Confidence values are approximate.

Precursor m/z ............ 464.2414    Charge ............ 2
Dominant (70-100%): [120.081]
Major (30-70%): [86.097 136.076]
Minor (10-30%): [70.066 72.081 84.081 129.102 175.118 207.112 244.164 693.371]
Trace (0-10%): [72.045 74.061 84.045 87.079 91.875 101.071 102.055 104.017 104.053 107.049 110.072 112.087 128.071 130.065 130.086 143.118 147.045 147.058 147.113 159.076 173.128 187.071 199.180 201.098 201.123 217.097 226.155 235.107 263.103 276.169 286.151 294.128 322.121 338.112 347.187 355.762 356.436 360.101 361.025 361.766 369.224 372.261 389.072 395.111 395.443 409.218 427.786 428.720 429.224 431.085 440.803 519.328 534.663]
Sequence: AYC[Propionamide]FKPK
Reliability: almost certain
Other contenders: none
Modifications: propionamide on C3
Calculated mass: 926.4684 Da
Matched intensity: 60%
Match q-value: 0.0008
Protein: Versican core protein (VCAN, P13611)
Peptide ends: one end was not made by the enzyme
Residues whose order the peaks leave open: none
Fragment annotation: 70.066 (immonium P), 84.081 (immonium K-NH3), 120.081 (immonium F), 129.102 (y1-H2O), 130.086 (y1-NH3), 136.076 (immonium Y), 147.113 (y1), 207.112 (a2), 217.097 (b2-H2O), 226.155 (y2-H2O), 235.107 (b2), 244.164 (y2), 276.169 (internal FK), 294.128 (internal C[Propionamide]F-CO), 322.121 (internal C[Propionamide]F), 347.187 (y5^2+), 372.261 (y3), 428.720 (y6^2+), 429.224 (y6^2+ isotope), 519.328 (y4), 693.371 (y5)

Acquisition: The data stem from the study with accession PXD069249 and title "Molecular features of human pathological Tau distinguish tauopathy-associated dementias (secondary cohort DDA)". Organism(s): Homo sapiens. Brain homogenised, sarkosyl-insoluble fraction isolated, FASP digestion with trypsin, C18 desalting; nanoLC (120 min gradient, C18) on Q Exactive, label-free DDA with HCD. Sample details: material: brain tissue, Brodmann area 39; extract: sarkosyl-insoluble fraction; clinical group: Pick's disease. The peptides come from proteins digested with trypsin. Spectra were acquired by HCD fragmentation; the instrument was Q Exactive HF.